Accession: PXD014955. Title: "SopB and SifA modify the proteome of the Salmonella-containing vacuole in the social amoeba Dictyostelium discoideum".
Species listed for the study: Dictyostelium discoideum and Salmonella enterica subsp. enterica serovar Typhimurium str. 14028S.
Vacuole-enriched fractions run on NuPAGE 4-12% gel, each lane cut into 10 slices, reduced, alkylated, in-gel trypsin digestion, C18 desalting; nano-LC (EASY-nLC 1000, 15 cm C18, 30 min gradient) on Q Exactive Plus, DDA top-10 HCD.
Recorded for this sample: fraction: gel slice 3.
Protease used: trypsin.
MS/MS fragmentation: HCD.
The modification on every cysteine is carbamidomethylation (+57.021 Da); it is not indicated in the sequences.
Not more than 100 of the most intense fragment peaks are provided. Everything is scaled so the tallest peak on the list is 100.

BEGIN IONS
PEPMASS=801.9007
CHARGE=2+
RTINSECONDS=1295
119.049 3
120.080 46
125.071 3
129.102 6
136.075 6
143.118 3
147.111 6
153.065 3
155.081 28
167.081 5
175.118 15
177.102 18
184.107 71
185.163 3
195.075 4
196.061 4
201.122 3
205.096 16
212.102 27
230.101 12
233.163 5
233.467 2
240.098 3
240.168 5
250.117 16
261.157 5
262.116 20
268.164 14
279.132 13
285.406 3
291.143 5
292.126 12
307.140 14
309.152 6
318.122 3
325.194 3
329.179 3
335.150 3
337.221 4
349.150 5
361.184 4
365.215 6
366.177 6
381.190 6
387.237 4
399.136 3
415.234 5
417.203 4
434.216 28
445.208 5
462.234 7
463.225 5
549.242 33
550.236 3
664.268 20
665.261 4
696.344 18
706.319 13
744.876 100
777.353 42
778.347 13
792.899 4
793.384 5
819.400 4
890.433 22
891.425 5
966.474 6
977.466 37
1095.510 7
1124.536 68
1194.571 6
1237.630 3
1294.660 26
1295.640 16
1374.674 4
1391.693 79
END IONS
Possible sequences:
* NPPGIFSILDDVCR	99%
Mods: only the fixed ones
Chemical formula: C70H111N19O22S
Precursor error: -0.2 ppm
Cleavages seen: 13 of 13
Protein match: Myosin IC heavy chain (myoC, P42522)
Protein's organism: Dictyostelium discoideum
Order taken from the database: none
Marked peaks:
- 744.876: y13 2+
- 1391.693: y12
- 184.107: a2
- 1124.536: y9
- 120.080: imm. F
- 777.353: y6
- 977.466: y8
- 549.242: y4
- 434.216: y3
- 155.081: int(PG)
- 212.102: b2
- 890.433: y7
- 664.268: y5
- 696.344: y12 2+
- 175.118: y1
- 268.164: int(PGI)
- 292.126: b3-NH3
- 462.234: b5-NH3
- 366.177: b4
- 309.152: b3
- 365.215: int(PPGI)
- 291.143: b3-H2O
- 349.150: b4-NH3
- 793.384: p-NH3 2+
- 233.163: int(IF-CO)
- 261.157: int(IF)
- 415.234: int(PGIF)
- 195.075: b2-NH3
- 792.899: p-H2O 2+
- 1374.674: y12-NH3
- 1237.630: y10
- 335.150: y2
- 318.122: y2-NH3
- 201.122: int(SI)